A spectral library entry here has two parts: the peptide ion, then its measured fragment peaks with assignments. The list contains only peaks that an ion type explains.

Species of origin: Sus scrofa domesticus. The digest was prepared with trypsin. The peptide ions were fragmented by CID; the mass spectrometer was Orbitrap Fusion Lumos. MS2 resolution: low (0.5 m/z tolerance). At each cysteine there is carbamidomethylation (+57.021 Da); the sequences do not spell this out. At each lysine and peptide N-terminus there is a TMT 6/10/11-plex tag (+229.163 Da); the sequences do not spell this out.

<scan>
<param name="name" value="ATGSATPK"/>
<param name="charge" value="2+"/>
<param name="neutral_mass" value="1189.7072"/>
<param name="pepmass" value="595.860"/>
<ms2>
<Peak mz="273.20" intensity="943" ann="a1+"/>
<Peak mz="301.23" intensity="2161" ann="b1+"/>
<Peak mz="374.21" intensity="374" ann="a2+"/>
<Peak mz="376.23" intensity="1432" ann="y1+"/>
<Peak mz="402.28" intensity="1477" ann="b2+"/>
<Peak mz="459.28" intensity="944" ann="b3+"/>
<Peak mz="473.26" intensity="9999" ann="y2+"/>
<Peak mz="518.25" intensity="684" ann="a4+"/>
<Peak mz="556.32" intensity="559" ann="y3-H2O+"/>
<Peak mz="586.79" intensity="6386" ann="precursor-H2O++"/>
<Peak mz="617.27" intensity="2680" ann="b5+"/>
<Peak mz="645.35" intensity="1522" ann="y4+"/>
<Peak mz="690.42" intensity="615" ann="a6+"/>
<Peak mz="700.26" intensity="572" ann="b6-H2O+"/>
<Peak mz="718.33" intensity="7211" ann="b6+"/>
<Peak mz="732.43" intensity="1244" ann="y5+"/>
<Peak mz="789.33" intensity="2778" ann="y6+"/>
<Peak mz="815.24" intensity="332" ann="b7+"/>
<Peak mz="890.51" intensity="5515" ann="y7+"/>
</ms2>
</scan>
P(correct): 99%